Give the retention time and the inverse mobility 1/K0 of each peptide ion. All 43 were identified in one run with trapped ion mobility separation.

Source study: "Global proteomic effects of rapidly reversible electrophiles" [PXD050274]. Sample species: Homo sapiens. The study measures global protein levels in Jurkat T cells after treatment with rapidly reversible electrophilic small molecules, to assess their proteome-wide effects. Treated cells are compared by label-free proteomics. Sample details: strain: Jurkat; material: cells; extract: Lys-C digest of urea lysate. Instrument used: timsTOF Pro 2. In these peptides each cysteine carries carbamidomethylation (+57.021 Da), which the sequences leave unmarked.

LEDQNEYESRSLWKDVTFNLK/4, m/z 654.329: 37.1 min, 1/K0 0.912
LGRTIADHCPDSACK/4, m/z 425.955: 16.3 min, 1/K0 0.786
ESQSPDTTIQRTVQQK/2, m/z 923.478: 21.2 min, 1/K0 1.109
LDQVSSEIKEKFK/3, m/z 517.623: 24.9 min, 1/K0 0.801
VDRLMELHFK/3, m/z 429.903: 28.1 min, 1/K0 0.746
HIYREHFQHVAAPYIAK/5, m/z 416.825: 22.2 min, 1/K0 0.766
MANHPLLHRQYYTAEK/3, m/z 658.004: 18.9 min, 1/K0 0.897
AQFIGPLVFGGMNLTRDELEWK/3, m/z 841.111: 48.1 min, 1/K0 0.994
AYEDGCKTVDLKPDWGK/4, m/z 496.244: 26.2 min, 1/K0 0.865
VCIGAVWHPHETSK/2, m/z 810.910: 25.2 min, 1/K0 1.097
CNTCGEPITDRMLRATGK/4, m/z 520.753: 25.6 min, 1/K0 0.802
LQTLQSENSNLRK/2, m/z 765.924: 19.3 min, 1/K0 1.039
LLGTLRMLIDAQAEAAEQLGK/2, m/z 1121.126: 46.7 min, 1/K0 1.268
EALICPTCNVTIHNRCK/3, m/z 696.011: 23.7 min, 1/K0 0.925
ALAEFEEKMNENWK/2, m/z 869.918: 31.8 min, 1/K0 1.127
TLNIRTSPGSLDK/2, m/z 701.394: 23.7 min, 1/K0 0.997
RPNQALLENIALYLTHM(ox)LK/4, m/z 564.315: 46.3 min, 1/K0 0.803
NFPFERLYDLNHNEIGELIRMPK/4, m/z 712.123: 43.6 min, 1/K0 0.939
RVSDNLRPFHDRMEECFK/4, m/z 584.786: 26.2 min, 1/K0 0.897
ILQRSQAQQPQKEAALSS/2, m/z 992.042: 19.1 min, 1/K0 1.173
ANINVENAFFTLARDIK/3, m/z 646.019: 46.3 min, 1/K0 0.913
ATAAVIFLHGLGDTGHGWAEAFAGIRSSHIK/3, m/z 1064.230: 42.0 min, 1/K0 1.254
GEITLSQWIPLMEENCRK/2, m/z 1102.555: 43.2 min, 1/K0 1.226
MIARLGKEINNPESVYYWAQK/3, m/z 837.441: 32.9 min, 1/K0 0.993
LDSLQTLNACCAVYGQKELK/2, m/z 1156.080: 31.6 min, 1/K0 1.261
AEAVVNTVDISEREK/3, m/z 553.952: 24.2 min, 1/K0 0.859
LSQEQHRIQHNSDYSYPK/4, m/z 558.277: 17.0 min, 1/K0 0.867
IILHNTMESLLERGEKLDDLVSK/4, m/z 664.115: 39.3 min, 1/K0 0.900
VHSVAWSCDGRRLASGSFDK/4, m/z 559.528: 24.7 min, 1/K0 0.849
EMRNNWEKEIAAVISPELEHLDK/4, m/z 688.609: 43.8 min, 1/K0 0.974
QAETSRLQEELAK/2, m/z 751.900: 23.0 min, 1/K0 1.048
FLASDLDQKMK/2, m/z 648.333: 26.6 min, 1/K0 1.008
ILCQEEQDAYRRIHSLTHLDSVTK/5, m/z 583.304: 32.9 min, 1/K0 0.901
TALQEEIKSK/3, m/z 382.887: 19.0 min, 1/K0 0.710
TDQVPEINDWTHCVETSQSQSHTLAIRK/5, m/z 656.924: 31.6 min, 1/K0 0.893
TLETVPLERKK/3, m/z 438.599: 19.7 min, 1/K0 0.707
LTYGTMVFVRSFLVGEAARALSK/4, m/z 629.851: 48.4 min, 1/K0 0.924
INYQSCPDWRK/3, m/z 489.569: 22.3 min, 1/K0 0.748
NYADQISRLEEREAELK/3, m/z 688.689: 31.6 min, 1/K0 0.950
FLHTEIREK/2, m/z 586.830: 18.2 min, 1/K0 0.928
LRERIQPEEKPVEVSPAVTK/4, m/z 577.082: 21.7 min, 1/K0 0.928
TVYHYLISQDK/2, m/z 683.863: 25.6 min, 1/K0 0.984
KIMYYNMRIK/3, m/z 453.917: 25.1 min, 1/K0 0.813